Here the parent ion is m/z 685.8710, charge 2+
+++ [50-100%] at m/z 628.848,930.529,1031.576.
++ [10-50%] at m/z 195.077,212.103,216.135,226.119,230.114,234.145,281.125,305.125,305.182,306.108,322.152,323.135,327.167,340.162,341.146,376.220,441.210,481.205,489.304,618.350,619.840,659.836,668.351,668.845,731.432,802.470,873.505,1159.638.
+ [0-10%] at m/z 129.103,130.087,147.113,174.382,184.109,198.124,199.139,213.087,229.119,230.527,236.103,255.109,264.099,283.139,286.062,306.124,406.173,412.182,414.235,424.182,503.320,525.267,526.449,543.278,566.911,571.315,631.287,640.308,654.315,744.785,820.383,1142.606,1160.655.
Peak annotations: 129.10 (y1-H2O) | 130.09 (y1-NH3) | 147.11 (y1) | 184.11 (a2) | 195.08 (b2-NH3) | 198.12 (internal PQ-CO) | 212.10 (b2) | 216.14 (y2-H2O) | 226.12 (internal PQ) | 230.11 (internal QT) | 234.15 (y2) | 305.18 (y3) | 322.15 (b3-H2O) | 323.14 (b3-NH3) | 327.17 (internal PQT) | 340.16 (b3) | 376.22 (y4) | 424.18 (b4-NH3) | 441.21 (b4) | 481.21 (b5-NH3) | 489.30 (y5) | 571.32 (y12-H2O(2+)) | 618.35 (y6) | 619.84 (y13-H2O(2+)) | 628.85 (y13(2+)) | 640.31 (b7) | 731.43 (y7) | 802.47 (y8) | 873.51 (y9) | 930.53 (y10) | 1031.58 (y11) | 1142.61 (y12-NH3) | 1159.64 (y12)
Likeliest peptide: NPQTGAAIEIAASK - 99%
Formula: C58H99N17O21
Calculated monoisotopic mass: 1369.7201 Da
Mass error: +5.3 ppm
Matched intensity: 75%
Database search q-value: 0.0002
From protein: DNA-binding protein HU (THSYN_17760, A0A2K8UAP5)
Residues: 62-75
Neutral mass: 1369.727 Da
Order taken from the database: none

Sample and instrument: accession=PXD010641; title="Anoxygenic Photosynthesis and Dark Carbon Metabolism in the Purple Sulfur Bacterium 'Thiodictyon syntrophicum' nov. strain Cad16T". Source organism: Candidatus Thiodictyon syntrophicum str. Cad16. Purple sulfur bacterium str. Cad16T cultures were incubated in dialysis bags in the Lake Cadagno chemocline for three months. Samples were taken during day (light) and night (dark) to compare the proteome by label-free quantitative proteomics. Recorded for this sample: strain: Cad16T; genome: GCA_002813775.1; material: cells from in situ dialysis bag culture; medium: autotrophic Pfennig's medium II; setting: Lake Cadagno chemocline, in situ. enzyme=trypsin. The instrument was Q Exactive, and the fragmentation method was HCD.